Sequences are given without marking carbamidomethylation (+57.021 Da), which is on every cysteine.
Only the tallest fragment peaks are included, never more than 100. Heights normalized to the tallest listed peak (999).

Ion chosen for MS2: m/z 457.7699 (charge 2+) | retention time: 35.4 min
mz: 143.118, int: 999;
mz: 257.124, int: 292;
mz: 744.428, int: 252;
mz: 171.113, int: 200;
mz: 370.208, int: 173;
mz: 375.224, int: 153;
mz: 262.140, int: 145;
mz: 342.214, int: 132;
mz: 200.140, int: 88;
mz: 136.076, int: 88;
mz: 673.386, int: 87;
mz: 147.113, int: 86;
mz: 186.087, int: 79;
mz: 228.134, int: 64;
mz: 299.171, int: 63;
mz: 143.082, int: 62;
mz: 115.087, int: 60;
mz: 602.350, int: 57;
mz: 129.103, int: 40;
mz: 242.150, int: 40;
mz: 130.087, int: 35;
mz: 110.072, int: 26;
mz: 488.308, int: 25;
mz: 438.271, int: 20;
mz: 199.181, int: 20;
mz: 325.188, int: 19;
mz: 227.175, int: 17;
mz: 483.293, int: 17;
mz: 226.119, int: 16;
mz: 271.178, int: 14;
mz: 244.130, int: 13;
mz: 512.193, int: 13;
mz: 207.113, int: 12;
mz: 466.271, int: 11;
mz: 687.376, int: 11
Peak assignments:
115.087,AA-CO internal
129.103,y1-H2O
130.087,y1-NH3
143.082,AA internal
143.118,a2
147.113,y1
171.113,b2
186.087,AN internal
199.181,II-CO internal
200.140,NI-CO internal
227.175,II internal
228.134,NI internal
242.150,b3
244.130,y2-H2O
257.124,AAN internal
262.140,y2
299.171,ANI internal
370.208,IAAN internal
375.224,y3
488.308,y4
602.350,y5
673.386,y6
744.428,y7
Leading candidate: GIAANIIDK
Chance of being right: 0.99
Close rivals: none
Elemental formula: C40H71N11O13
Theoretical neutral mass: 913.5233 Da
Intensity explained: 89%
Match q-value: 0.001
Stretches of unproven order: G1-I2

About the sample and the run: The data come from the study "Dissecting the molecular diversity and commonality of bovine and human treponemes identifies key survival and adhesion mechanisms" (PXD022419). The sample: organism: Treponema pedis; material: cell pellet. Cleavage enzyme: trypsin. MS instrument: Q Exactive.